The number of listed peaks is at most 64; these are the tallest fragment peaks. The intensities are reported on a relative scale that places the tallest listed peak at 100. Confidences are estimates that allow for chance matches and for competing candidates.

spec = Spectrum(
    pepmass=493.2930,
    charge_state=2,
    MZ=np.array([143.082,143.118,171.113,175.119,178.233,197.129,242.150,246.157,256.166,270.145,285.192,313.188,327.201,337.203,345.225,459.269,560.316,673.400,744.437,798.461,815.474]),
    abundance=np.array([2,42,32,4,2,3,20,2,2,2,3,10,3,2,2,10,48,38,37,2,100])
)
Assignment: AVAAITNVAR
Certainty: 99%
Modifications: none | Molecular formula: C42H76N14O13 | Calculated mass: 984.5716 Da | Mass error: -0.2 ppm | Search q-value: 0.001 | Measured neutral mass: 984.571 Da
Ions assigned: 815.474 = y8; 560.316 = y5; 143.118 = a2; 673.400 = y6; 744.437 = y7; 171.113 = b2; 242.150 = b3; 459.269 = y4; 313.188 = b4; 175.119 = y1; 285.192 = a4; 337.203 = y6^2; 143.082 = int. AA; 246.157 = y2; 256.166 = int. AAI; 345.225 = y3

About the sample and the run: The study's record names Spodoptera frugiperda and Trichoplusia ni. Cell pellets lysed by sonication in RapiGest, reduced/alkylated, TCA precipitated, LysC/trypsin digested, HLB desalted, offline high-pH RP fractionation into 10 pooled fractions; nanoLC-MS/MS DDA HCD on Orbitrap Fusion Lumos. Conditions of this sample: strain: High Five; material: cells; extract: tryptic peptides, high pH reversed-phase prefractionated; method: MaxQuant Andromeda peak list, HCD FTMS. The digesting enzyme was trypsin. Fragment peaks have been charge-reduced to 1+ wherever their charge could be determined.